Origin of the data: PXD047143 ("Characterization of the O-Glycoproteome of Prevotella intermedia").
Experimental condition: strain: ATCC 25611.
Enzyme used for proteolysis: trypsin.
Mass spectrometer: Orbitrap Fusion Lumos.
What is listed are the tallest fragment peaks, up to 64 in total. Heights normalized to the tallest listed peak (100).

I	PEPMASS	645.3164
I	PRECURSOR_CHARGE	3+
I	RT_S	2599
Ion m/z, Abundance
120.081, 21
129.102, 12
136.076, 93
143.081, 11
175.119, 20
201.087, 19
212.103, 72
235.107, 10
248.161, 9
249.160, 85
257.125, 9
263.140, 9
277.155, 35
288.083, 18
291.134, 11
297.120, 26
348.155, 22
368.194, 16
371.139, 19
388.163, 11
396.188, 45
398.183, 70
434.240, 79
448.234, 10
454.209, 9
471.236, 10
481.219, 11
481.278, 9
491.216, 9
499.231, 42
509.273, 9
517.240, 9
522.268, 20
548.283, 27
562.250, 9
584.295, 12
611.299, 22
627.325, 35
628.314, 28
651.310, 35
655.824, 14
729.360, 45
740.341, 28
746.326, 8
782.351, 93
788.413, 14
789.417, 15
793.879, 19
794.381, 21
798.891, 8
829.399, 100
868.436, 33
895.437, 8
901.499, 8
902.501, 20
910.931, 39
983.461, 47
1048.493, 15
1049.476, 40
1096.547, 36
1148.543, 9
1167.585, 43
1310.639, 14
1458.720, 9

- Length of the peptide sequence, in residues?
  Length: 16 residues.

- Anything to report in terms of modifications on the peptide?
  Yes, specifically methylation on E6.

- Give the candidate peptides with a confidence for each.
  IYAEFE[Methyl]ALDKEYAAMR, good, 90%

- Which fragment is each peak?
  y14^2	829.399
Imm-Y	136.076
a2	249.160
y8	983.461
y12^2	729.360
y10	1167.585
y15^2	910.931
y9	1096.547
b2	277.155
y7	868.436
y6	740.341
int(AEF)	348.155
y5	611.299
Imm-F	120.081
y13^2 iso1	794.381
y1	175.119
y13^2	793.879
int(AE)	201.087
b9-H2O	1048.493
y11	1310.639
y11^2	655.824
y10^2	584.295
int(AA)	143.081
int(FE[Methyl])	291.134
y4	448.234
int(YA)	235.107
int(FE[Methyl]-CO)	263.140
int(AEFE[Methyl])	491.216